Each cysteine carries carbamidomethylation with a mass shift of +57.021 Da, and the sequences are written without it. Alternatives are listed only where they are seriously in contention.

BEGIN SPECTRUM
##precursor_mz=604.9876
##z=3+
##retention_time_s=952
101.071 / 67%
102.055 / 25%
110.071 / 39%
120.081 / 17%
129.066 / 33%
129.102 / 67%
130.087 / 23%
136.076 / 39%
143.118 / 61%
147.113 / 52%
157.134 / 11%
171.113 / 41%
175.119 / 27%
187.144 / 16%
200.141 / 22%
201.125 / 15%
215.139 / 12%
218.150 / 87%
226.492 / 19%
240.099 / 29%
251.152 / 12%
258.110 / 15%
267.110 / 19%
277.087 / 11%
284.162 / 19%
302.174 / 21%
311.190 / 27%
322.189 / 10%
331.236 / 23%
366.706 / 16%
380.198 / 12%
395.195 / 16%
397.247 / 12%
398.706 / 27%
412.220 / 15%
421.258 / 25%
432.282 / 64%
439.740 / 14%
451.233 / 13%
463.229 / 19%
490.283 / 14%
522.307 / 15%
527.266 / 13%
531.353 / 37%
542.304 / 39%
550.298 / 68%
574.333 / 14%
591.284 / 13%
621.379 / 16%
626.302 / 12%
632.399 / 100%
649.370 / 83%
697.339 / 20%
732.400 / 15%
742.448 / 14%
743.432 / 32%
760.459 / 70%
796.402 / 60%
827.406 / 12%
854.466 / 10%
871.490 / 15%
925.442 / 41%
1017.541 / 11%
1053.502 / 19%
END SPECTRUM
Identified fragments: 101.07 (immonium Q); 102.06 (immonium E); 110.07 (immonium H); 129.10 (y1-H2O); 130.09 (y1-NH3); 143.12 (a2); 147.11 (y1); 171.11 (b2); 187.14 (internal TI-CO); 200.14 (y2-H2O); 201.13 (y2-NH3); 215.14 (internal TI); 218.15 (y2); 240.10 (internal EQ-H2O); 251.15 (internal IH); 258.11 (internal EQ); 267.11 (internal HE); 277.09 (internal M(ox)E); 284.16 (internal TVT-H2O); 302.17 (internal TVT); 322.19 (internal AIH); 331.24 (y3); 398.71 (b7++); 421.26 (b4); 432.28 (y4); 451.23 (internal AIHE); 463.23 (b8++); 522.31 (a5); 531.35 (y5); 550.30 (b5); 591.28 (b10++); 632.40 (y6); 649.37 (b6); 732.40 (b7-CH4SO); 742.45 (y7-H2O); 743.43 (y7-NH3); 760.46 (y7); 796.40 (b7); 871.49 (y8-NH3); 925.44 (b8); 1053.50 (b9)
Shortlist: {"VAIHEVM(ox)EQQTVTIAK": 0.99}
PTMs: oxidation on M7
Molecular formula: C78H133N21O26S
Monoisotopic mass: 1811.9451 Da
Precursor error: -2.3 ppm
Intensity explained: 77%
Cleavages seen: 13 of 15
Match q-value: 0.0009
Organism: Saccharomyces cerevisiae

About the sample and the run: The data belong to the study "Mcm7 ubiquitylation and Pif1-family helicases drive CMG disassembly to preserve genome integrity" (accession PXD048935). Organism of origin: Saccharomyces cerevisiae. IgG bead immunoprecipitation from S-phase yeast extracts; SDS-PAGE on 4-12% Bis-Tris gels; each lane cut into 40 slices, trypsin digested (GeLC40); LC-MS/MS on Orbitrap Exploris 480; Scaffold analysis. Proteins were cut into peptides with trypsin. Measurements were performed with Orbitrap Exploris 480 as the instrument.